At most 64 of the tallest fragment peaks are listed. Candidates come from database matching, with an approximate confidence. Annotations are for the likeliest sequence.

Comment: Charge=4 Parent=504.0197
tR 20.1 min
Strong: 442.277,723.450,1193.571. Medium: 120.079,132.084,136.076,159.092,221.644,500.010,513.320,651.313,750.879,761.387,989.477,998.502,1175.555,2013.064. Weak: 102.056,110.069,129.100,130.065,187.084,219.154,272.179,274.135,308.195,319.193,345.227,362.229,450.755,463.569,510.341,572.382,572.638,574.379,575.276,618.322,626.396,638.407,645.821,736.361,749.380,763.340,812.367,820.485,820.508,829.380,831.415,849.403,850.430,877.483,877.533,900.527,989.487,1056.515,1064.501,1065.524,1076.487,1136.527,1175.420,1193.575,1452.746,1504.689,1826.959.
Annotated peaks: 345.227 [y3], 442.277 [y4], 221.644 [y4++], 513.320 [y5], 626.396 [y6], 723.450 [y7], 362.229 [y7++], 820.508 [y8], 877.533 [y9], 651.313 [b5], 1136.527 [b9], 1193.571 [b10], 645.821 [b11++], 750.879 [b13++], 831.415 [b7-H2O], 1175.555 [b10-H2O], 2013.064 [precursor], 308.195 [int(PPL)], 102.056 [imm E], 110.069 [imm H], 159.092 [imm W]
Peptide call: HIREDPTWTGPPLAPGLR [90%]
PTMs: none
Calculated monoisotopic mass: 2012.0592 Da
Matched intensity: 58%
Bond coverage: 8 of 17
Residues whose order the peaks leave open: H1-D5, P6-T9, G16-R18

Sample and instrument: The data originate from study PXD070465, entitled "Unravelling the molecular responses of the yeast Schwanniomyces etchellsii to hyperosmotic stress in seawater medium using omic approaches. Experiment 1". Experimental condition: organism: Schwanniomyces etchellsii; strain: CECT 11406; material: yeast cells. Protein digestion was performed with trypsin. Mass spectrometer used: TripleTOF 6600+.